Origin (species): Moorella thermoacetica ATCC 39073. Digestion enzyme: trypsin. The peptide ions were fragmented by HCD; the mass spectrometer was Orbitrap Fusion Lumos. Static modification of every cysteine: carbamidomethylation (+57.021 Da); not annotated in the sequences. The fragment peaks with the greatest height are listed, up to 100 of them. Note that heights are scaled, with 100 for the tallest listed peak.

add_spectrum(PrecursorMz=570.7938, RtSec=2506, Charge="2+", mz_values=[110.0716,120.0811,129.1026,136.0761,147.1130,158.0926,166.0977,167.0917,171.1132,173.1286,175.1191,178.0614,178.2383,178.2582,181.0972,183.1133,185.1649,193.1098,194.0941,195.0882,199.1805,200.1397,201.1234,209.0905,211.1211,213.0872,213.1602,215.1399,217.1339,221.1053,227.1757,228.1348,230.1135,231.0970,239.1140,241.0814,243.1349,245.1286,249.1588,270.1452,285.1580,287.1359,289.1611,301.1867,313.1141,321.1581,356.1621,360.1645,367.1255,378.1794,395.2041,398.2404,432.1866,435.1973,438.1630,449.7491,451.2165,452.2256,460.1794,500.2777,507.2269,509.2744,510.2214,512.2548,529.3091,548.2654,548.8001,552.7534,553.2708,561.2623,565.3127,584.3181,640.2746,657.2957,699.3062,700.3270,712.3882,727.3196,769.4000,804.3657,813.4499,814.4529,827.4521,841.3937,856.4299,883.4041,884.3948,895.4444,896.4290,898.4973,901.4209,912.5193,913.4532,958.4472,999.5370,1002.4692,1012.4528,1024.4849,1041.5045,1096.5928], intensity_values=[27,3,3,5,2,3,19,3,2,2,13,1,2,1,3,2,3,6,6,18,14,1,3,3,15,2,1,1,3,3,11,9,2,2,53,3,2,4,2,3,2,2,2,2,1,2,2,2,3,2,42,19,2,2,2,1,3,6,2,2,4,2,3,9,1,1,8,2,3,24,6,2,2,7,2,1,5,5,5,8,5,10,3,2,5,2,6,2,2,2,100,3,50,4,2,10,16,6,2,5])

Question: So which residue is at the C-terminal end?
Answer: Arginine (R)

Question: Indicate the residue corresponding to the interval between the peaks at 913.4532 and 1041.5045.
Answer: Between the peaks lies a gap of 128.0513, matching glutamine (Q), for which the residue mass is 128.0586.

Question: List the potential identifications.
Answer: VQGSGFLYNR
Estimated confidence: near certain, 99%

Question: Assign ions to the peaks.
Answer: 175.1191 = y1; 289.1611 = y2; 452.2256 = y3; 565.3127 = y4; 712.3882 = y5; 769.4000 = y6; 856.4299 = y7; 913.4532 = y8; 1041.5045 = y9; 228.1348 = b2; 285.1580 = b3; 158.0926 = y1-NH3; 435.1973 = y3-NH3; 895.4444 = y8-H2O; 896.4290 = y8-NH3; 1024.4849 = y9-NH3; 512.2548 = y9-H2O++; 200.1397 = a2; 120.0811 = F immonium; 136.0761 = Y immonium
Further peaks fit a co-eluting peptide: LLVTSVQPPGK [z=2] - 147.1130 = y1; 227.1757 = b2; 301.1867 = y3; 398.2404 = y4; 813.4499 = y8; 912.5193 = y9